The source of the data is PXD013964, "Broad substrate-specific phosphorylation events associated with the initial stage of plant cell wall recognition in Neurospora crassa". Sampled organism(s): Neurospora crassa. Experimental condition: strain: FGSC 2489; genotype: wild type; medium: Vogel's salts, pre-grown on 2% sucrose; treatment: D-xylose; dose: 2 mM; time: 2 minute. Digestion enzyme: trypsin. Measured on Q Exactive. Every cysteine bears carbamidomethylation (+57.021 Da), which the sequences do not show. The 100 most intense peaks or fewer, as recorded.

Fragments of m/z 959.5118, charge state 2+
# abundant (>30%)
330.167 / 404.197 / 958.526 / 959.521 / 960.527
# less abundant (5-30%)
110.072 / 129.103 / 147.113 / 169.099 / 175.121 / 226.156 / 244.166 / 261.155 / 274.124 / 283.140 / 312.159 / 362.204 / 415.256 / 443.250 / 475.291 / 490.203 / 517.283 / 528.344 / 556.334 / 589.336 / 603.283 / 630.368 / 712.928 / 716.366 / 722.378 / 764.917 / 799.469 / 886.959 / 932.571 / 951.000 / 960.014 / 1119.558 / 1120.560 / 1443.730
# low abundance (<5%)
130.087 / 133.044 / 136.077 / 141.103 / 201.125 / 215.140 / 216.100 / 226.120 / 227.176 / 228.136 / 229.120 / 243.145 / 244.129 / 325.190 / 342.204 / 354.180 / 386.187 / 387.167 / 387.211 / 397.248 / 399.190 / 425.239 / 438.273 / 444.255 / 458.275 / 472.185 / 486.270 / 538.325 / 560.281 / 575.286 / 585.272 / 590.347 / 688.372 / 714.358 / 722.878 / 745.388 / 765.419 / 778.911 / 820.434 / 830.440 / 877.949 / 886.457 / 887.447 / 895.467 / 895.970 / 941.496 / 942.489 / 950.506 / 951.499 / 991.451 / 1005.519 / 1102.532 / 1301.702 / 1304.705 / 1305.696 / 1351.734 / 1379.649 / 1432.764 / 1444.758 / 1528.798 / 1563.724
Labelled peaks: 147.11: y1 +K | 261.16: y2 +N | 362.20: y3 +T | 475.29: y4 +L | 589.34: y5 +N | 799.47: y7 +PL | 1304.71: y11 | 1432.76: y12 +Q | 895.47: y17++ | 486.27: b6 | 1119.56: b11 | 560.28: b11++ | 1443.73: b14 +PLN | 722.38: b14++ | 778.91: b15++ +L | 886.46: b17++ +TN | 129.10: y1-H2O | 130.09: y1-NH3 | 243.15: y2-H2O | 244.13: y2-NH3 | 886.96: y17-NH3++ | 1102.53: b11-NH3 | 820.43: b16-H2O++ | 877.95: b17-NH3++ | 458.28: a6 | 950.51: precursor-H2O++ | 951.00: precursor-NH3++ | 325.19: PLN internal | 438.27: PLNL internal | 722.88: b14++ isotope | 895.97: y17++ isotope | 951.50: precursor-NH3++ isotope | 1120.56: b11 isotope
Putative peptide: KSGGGVQFSRDPLNLTNK (prob. 0.99)
PTMs: none; Calculated monoisotopic mass: 1917.0068 Da; Backbone bonds with an ion: 9 of 17; Protein match: Ribosomal eL28/Mak16 domain-containing protein (NCU06210, Q7SBB3); Taxon: Neurospora crassa; Observed mass: 1917.009 Da